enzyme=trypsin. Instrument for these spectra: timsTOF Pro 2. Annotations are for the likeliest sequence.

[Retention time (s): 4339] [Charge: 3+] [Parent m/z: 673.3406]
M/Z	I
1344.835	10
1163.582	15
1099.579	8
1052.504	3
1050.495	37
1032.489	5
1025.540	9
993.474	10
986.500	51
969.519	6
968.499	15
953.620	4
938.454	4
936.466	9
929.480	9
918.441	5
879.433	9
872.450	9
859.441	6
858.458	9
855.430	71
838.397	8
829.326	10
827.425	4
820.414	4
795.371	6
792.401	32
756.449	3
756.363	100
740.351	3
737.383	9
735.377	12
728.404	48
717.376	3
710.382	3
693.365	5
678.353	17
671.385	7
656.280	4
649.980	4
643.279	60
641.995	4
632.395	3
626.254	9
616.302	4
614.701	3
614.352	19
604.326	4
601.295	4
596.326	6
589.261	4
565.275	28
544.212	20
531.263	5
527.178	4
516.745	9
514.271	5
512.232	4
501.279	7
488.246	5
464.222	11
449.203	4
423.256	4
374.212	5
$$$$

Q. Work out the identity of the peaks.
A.
mz,ion
464.222,y4
565.275,y5
678.353,y6
735.377,y7
792.401,y8
879.433,y9
936.466,y10
993.474,y11
1050.495,y12
1163.582,y13
544.212,b4
643.279,b5
756.363,b6
855.430,b7
1025.540,b9
501.279,y5-CH4SO
671.385,y7-CH4SO
717.376,y7-H2O
728.404,y8-CH4SO
872.450,y10-CH4SO
918.441,y10-H2O
929.480,y11-CH4SO
986.500,y12-CH4SO
1032.489,y12-H2O
516.745,y12-H2O^2+
1099.579,y13-CH4SO
527.178,b4-NH3
626.254,b5-NH3
838.397,b7-NH3

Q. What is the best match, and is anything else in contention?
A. NHYEVLVLGGGSGGITM(ox)AAR (0.99)

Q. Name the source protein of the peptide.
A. Sulfide:quinone oxidoreductase, mitochondrial (SQOR, Q9Y6N5), residues 42 to 61.